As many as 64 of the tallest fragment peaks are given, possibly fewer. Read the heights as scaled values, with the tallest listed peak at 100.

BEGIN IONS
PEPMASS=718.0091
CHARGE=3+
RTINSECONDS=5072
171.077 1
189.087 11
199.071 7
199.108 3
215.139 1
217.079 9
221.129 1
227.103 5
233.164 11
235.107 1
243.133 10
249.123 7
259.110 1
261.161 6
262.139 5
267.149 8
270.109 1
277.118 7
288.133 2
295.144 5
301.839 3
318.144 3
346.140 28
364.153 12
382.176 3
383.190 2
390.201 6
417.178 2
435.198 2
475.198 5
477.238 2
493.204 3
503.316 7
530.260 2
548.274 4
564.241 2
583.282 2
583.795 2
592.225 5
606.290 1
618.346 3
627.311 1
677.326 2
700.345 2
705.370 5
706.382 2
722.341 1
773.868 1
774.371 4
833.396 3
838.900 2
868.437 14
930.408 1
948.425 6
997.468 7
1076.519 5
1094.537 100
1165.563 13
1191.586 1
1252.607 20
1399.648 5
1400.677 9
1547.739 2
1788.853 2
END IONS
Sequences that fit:
1. DTFLEFFSAPEYSDLKDK, probability 99%
Mods: none | Formula: C100H142N20O33 | Precursor mass error: +0.3 ppm | Matched intensity: 83% | Bonds covered: 14 of 17 | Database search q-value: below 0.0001 | From protein: Leukotriene A(4) hydrolase (SMACR_06601, A0A8S9A0U2) | Taxon: Sordaria macrospora | Neutral mass: 2151.005 Da | Order taken from the database: D1-T2, L15-K16, D17-K18
What each peak is: y2 +DK = 262.139, y4 +LK = 503.316, y5 +D = 618.346, y6 +S = 705.370, y7 +Y = 868.437, y8 +E = 997.468, y9 +P = 1094.537, y10 +A = 1165.563, y10++ = 583.282, y11 +S = 1252.607, y12 +F = 1399.648, y12++ = 700.345, y13++ +F = 773.868, y15 +LE = 1788.853, b2 +DT = 217.079, b3 +F = 364.153, b4 +L = 477.238, y9-H2O = 1076.519, b2-H2O = 199.071, b3-H2O = 346.140, a2 = 189.087, internal-PE-CO = 199.108, internal-LE-CO = 215.139, internal-TF-CO = 221.129, internal-PE = 227.103, internal-FL-CO = 233.164, internal-FS = 235.107, internal-LE = 243.133, internal-TF = 249.123, internal-FL = 261.161, internal-FF-CO = 267.149, internal-EF = 277.118, internal-FF = 295.144, internal-FFS = 382.176, internal-FLE = 390.201, internal-PEYSD = 592.225

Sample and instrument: The material is from Sordaria macrospora. Protease used: trypsin.